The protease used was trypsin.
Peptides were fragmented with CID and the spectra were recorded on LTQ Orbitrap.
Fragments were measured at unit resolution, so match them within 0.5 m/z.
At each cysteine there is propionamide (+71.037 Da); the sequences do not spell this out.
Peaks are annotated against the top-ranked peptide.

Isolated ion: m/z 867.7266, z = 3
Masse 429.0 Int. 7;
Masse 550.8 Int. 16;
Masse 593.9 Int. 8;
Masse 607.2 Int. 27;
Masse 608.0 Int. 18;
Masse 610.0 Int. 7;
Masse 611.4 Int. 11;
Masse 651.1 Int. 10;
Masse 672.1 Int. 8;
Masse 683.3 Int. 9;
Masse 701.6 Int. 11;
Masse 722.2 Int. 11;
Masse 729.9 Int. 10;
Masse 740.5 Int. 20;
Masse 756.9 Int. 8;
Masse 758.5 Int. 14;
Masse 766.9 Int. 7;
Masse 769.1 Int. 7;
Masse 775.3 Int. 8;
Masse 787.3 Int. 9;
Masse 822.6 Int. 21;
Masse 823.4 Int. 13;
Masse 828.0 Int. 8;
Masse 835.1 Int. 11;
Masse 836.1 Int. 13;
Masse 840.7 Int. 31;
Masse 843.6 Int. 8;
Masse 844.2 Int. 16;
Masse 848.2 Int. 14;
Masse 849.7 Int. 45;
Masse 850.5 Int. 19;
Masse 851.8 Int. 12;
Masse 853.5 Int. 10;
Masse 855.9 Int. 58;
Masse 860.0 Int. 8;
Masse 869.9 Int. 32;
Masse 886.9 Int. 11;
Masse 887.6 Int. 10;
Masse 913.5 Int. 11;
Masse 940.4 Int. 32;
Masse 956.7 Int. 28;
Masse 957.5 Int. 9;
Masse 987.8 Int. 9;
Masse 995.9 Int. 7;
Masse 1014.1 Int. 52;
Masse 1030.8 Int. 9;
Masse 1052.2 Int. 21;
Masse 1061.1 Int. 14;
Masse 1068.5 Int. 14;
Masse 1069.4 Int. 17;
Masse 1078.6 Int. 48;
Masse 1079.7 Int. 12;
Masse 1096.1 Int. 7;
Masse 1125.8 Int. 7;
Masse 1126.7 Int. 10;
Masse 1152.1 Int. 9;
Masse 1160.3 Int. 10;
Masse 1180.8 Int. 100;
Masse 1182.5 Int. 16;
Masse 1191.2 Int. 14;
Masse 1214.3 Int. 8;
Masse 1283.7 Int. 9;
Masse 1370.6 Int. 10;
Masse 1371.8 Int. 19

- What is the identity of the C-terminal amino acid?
  K = lysine.

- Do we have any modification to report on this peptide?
  Yes, this peptide carries oxidation on M8.

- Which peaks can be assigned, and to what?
  y(5) = 611.4, b(6)-H2O = 672.1, y(6)-H2O = 722.2, b(14)-H2O++ = 729.9, y(6) = 740.5, b(15)-H2O++ = 758.5, b(17)-H2O++ = 822.6, y(7) = 853.5, y(8) = 940.4, y(19)++ = 956.7, b(20)++ = 995.9, y(20)++ = 1014.1, y(10) = 1068.5, b(21)++ or y(21)-H2O++ = 1069.4, y(21)++ = 1078.6, y(22)++ = 1152.1, y(23)++ = 1180.8, y(12) = 1182.5, y(13) = 1283.7, y(14) = 1370.6

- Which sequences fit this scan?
  QLGFEDGM[Oxidation]SHISTGGGASLEFMEGK
Certainty: 0.99

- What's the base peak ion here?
  m/z 1180.8 represents y(23)++, namely the last 23 residues (GFEDGMSHISTGGGASLEFMEGK), charge 2+.

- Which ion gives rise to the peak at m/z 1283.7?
  m/z: 1283.7 | Ion: y(13) | Description: the last 13 residues (TGGGASLEFMEGK), charge 1+